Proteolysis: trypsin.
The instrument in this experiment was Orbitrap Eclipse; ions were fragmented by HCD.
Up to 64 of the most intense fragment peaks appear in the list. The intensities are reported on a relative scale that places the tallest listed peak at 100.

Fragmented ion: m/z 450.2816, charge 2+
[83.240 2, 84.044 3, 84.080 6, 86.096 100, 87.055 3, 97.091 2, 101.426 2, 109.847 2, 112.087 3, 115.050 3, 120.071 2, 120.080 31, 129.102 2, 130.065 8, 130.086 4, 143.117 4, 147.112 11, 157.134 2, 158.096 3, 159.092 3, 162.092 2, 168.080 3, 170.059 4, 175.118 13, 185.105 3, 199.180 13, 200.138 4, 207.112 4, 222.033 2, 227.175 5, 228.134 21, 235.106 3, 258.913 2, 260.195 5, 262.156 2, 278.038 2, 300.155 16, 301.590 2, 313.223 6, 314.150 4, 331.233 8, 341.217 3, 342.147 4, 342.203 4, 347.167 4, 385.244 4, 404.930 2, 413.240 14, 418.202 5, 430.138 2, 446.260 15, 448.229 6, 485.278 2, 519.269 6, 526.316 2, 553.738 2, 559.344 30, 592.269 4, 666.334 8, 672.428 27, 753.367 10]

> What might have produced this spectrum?
- GGLLIDAIK | confident, 99%

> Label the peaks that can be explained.
147.112 [y1] | 260.195 [y2] | 331.233 [y3] | 446.260 [y4] | 559.344 [y5] | 672.428 [y6] | 115.050 [b2] | 228.134 [b3] | 341.217 [b4] | 129.102 [y1-H2O] | 130.086 [y1-NH3] | 313.223 [y3-H2O] | 87.055 [a2] | 200.138 [a3] | 199.180 [int LL-CO] | 227.175 [int LL] | 300.155 [int IDA] | 342.203 [int LID] | 413.240 [int LIDA] | 84.080 [K-NH3 immonium] | 86.096 [L/I immonium]
Probable second peptide in the scan: FSFAWSR [z=2] - 175.118 [y1] | 235.106 [b2] | 448.229 [y3] | 519.269 [y4] | 666.334 [y5] | 753.367 [y6]